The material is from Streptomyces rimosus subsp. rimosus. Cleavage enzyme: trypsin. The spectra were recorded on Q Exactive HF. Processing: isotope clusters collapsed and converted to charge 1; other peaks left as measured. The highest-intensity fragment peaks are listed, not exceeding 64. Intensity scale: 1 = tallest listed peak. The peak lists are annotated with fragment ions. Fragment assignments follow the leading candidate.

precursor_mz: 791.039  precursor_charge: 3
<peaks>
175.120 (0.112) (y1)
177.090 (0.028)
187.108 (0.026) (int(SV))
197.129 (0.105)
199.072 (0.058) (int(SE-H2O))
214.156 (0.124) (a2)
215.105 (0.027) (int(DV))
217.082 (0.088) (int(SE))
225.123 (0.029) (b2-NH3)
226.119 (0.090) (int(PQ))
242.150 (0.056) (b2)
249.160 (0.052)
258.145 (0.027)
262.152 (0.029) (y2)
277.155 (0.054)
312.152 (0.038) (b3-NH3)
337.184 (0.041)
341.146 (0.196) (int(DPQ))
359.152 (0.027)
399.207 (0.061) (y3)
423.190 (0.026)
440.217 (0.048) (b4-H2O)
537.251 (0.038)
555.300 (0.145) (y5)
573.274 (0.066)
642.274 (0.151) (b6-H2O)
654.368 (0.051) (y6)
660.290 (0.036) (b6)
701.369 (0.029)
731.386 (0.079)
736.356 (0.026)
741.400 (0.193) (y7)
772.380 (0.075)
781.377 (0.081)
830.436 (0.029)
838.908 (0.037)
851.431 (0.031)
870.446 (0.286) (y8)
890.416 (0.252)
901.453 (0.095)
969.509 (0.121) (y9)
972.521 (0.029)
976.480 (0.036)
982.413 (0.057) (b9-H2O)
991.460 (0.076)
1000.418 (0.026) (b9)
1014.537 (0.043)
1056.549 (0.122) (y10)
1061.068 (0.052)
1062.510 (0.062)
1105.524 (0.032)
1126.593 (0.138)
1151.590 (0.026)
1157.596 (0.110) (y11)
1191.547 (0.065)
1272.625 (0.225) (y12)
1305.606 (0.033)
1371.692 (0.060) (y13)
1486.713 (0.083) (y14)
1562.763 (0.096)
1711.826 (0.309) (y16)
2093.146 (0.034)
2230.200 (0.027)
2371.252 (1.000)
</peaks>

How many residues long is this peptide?
The peptide is 22 residues long.

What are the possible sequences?
QLSESDPQDVDTSVESVGVHSR
Confidence in the match: confident, 99%

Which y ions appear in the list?
y1, y2, y3, y5, y6, y7, y8, y9, y10, y11, y12, y13, y14 and y16.

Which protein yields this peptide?
histidine kinase (SRIMR7_11475, A0ABY3YXP7), residues 437 to 458.

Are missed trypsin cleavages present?
It has none.

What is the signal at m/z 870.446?
It is y8 at m/z 870.446: the last 8 residues (ESVGVHSR), charge 1+.